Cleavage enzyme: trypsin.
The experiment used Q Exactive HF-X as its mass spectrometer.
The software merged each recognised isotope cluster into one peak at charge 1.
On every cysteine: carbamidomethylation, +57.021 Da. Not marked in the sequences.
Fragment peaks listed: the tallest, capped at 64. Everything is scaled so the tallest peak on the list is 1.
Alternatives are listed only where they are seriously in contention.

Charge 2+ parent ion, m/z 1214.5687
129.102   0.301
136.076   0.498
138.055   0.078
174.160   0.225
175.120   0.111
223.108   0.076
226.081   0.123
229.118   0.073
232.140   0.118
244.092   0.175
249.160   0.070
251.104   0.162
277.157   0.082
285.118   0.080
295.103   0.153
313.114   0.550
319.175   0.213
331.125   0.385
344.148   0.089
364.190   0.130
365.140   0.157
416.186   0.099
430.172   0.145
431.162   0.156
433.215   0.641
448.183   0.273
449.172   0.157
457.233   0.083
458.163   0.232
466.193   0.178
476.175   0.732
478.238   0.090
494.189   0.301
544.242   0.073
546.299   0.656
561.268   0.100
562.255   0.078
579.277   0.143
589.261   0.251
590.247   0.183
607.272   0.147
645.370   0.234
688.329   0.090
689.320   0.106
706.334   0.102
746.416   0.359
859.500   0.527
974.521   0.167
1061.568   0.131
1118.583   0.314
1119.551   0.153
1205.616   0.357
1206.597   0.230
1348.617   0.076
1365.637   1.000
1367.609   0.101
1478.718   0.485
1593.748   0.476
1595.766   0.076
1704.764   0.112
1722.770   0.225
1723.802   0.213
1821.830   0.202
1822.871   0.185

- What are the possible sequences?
    ENSYIVEDICSGSDLTVINSGR (confidence 99%)

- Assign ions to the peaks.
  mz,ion
1365.637,y13
476.175,b4-H2O
546.299,y5
433.215,y4
313.114,b3-H2O
859.500,y8
136.076,imm Y
1478.718,y14
1593.748,y15
331.125,b3
746.416,y7
1205.616,y12
1118.583,y11
494.189,b4
589.261,b5-H2O
645.370,y6
1722.770,y16
319.175,y3
1821.830,y17
590.247,b5-NH3
466.193,a4
244.092,b2
974.521,y9
251.104,SY internal
607.272,b5
579.277,a5
1061.568,y10
226.081,b2-H2O
232.140,y2
1704.764,y16-H2O
175.120,y1
689.320,b6-NH3
706.334,b6
416.186,y4-NH3
688.329,b6-H2O
277.157,YI internal
1348.617,y13-NH3
223.108,SY-CO internal
229.118,VE internal
249.160,YI-CO internal

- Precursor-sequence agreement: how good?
  The calculated m/z equals 1214.5685; accordingly, the error equals +0.2 ppm.

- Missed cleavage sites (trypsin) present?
  Missed cleavages: none.